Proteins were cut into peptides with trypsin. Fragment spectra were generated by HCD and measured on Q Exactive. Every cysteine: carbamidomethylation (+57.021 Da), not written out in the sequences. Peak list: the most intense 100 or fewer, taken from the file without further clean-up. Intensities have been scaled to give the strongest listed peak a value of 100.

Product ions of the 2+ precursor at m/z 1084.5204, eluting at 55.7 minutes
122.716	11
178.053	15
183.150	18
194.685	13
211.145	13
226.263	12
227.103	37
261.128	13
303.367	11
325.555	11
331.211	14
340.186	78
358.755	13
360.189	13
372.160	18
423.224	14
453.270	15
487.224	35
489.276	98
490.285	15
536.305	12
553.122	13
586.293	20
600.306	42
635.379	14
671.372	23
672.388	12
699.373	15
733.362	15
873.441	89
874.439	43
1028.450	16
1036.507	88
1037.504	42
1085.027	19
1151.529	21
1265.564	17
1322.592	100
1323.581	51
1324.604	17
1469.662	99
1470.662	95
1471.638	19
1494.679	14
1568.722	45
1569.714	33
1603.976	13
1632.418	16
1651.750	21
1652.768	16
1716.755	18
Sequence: LPELM[Oxidation]VFGNDYPTADGTGVR (99%)
PTMs: oxidation on M5
Formula: C95H146N24O32S
Monoisotopic mass: 2167.0256 Da
Precursor error: +0.3 ppm
Explained intensity: 73%
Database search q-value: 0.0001
Explained peaks: y3 = 331.211 | y5 = 489.276 | y9 = 873.441 | y10 = 1036.507 | y11 = 1151.529 | y12 = 1265.564 | y13 = 1322.592 | y14 = 1469.662 | y15 = 1568.722 | b2 = 211.145 | b3 = 340.186 | b4 = 453.270 | b5 = 600.306 | b6 = 699.373 | y6-H2O = 586.293 | b5-CH4SO = 536.305 | b6-CH4SO = 635.379 | a2 = 183.150 | PE internal = 227.103 | LM[Oxidation] internal = 261.128 | PELM[Oxidation] internal = 487.224 | PELM[Oxidation]VF internal = 733.362 | y9 isotope = 874.439 | y10 isotope = 1037.504 | y14 isotope = 1470.662 | y15 isotope = 1569.714